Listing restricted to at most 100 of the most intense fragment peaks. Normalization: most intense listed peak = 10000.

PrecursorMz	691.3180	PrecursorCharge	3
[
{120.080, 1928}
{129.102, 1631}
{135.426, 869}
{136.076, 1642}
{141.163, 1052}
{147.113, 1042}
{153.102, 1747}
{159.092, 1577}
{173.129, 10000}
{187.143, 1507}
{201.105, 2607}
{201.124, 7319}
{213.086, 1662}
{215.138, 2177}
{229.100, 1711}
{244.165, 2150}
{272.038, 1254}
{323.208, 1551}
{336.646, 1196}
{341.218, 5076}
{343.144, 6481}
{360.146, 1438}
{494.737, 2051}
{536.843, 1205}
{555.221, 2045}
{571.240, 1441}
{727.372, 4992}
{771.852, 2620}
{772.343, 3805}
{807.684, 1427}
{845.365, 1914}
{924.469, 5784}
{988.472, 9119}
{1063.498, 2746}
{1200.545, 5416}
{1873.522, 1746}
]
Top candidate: SLTPMPMNPDPAQFNM(+15.99)HK, probability 0.90
Modifications: oxidation on M16 | Calculated mass: 2070.9325 Da | Error: -0.2 ppm | Bond coverage: 5 of 17 | Precursor neutral mass: 2070.932 Da
Marked peaks: a2 173.13; y8 988.47; b2 201.12; int PMN 343.14; y8-CH4SO 924.47; y10 1200.55; y13²⁺ 771.85; y8²⁺ 494.74; int PMNPD 555.22; imm. F 120.08; y1-H2O 129.10; int PMPMN 571.24; y1 147.11

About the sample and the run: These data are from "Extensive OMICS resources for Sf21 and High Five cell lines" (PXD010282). The study covers Spodoptera frugiperda and Trichoplusia ni. Sample details: strain: High Five; material: cells; extract: tryptic peptides, high pH reversed-phase prefractionated; method: MaxQuant Andromeda peak list, HCD FTMS. The digesting enzyme was trypsin. Fragment m/z values are singly charged equivalents where a charge could be assigned, and as recorded otherwise.